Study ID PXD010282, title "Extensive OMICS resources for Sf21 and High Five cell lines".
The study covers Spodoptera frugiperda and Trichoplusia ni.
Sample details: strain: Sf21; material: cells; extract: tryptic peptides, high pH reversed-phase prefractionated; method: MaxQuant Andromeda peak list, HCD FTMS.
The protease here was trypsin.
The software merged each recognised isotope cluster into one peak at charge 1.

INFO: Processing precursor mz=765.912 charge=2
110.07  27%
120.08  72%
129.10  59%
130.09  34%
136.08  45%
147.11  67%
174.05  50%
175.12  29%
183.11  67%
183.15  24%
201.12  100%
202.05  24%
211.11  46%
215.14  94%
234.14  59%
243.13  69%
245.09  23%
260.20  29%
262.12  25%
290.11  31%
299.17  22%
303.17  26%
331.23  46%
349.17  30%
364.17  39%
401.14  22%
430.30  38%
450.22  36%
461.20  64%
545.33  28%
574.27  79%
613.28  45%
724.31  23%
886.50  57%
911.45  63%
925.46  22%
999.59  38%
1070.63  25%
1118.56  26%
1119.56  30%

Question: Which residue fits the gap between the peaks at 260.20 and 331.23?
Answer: Observed 71.03, residue mass 71.04, matched to alanine (A).

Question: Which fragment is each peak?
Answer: 215.14 -> a2; 243.13 -> b2; 147.11 -> y1; 461.20 -> b3; 129.10 -> y1-18; 886.50 -> y8; 331.23 -> y3; 430.30 -> y4; 999.59 -> y9; 130.09 -> y1-17; 260.20 -> y2; 545.33 -> y5; 299.17 -> internal ALN

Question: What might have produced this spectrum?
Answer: LEW[Dioxidation]ALNNLDVALK
ID confidence: 0.90

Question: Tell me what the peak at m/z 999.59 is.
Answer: m/z 999.59: y9, the last 9 residues (LNNLDVALK), charge 1+.

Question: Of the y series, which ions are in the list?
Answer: y1, y2, y3, y4, y5, y8 and y9.

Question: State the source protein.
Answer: Pre-mRNA-processing factor 6 (SFRICE_002178, A0A2H1W4Y1, Spodoptera frugiperda), residues 672 to 684 (other genes whose proteins hold it: 1).

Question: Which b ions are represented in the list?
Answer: b2 and b3.